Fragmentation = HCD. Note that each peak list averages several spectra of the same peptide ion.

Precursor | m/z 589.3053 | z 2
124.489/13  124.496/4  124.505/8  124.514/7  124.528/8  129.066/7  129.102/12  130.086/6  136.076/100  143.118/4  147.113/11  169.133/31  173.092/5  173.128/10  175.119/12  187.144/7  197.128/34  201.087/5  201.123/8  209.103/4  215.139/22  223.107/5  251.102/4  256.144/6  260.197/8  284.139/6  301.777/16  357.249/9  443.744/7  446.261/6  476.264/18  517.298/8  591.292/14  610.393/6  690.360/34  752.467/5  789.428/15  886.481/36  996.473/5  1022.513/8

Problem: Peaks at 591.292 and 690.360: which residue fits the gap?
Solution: The difference is 99.068, which corresponds to valine (V), residue mass 99.068.

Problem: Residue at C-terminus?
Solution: Arginine [R].

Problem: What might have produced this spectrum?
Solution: AGYPVVDMGIR
Estimated confidence: very strong

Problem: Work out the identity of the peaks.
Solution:
175.12  y1 +R
476.26  y4 +MGI
591.29  y5 +D
690.36  y6 +V
789.43  y7 +V
886.48  y8 +P
443.74  y8++
129.07  b2 +AG
169.13  internal PV-CO
197.13  internal PV
136.08  immonium Y